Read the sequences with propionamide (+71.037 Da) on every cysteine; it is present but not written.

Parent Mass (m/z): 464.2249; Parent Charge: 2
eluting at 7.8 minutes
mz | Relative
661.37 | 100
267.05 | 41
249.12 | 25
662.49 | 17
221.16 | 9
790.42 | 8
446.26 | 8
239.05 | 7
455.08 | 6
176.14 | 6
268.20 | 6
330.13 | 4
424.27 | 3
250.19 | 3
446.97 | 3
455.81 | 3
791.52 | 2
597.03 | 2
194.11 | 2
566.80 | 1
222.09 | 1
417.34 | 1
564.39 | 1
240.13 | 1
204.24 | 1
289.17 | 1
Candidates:
1. HEPFQNR - 99%
PTMs: none
Molecular formula: C40H58N14O12
Intensity explained: 77%
Cleavages seen: 4 of 6
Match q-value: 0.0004
From protein: short-chain-enoyl-CoA hydratase (CPZ25_015200, A0A4P9CAJ7)
Taxon: Eubacterium maltosivorans
Precursor neutral mass: 926.435 Da
Residues the ladder does not order: P3-F4, N6-R7
Peaks accounted for:
  289.17 y2
  417.34 y3
  661.37 y5
  790.42 y6
  267.05 b2
  249.12 b2-H2O
  239.05 a2
  662.49 y5 M+1
  791.52 y6 M+1

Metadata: In terms of species, the sample is from Eubacterium maltosivorans. Sample conditions: material: cells; time: late exponential phase. Proteins were cut into peptides with trypsin. The instrument was LTQ Orbitrap, and the fragmentation method was CID. Low-resolution MS/MS; allow 0.5 m/z on fragment masses.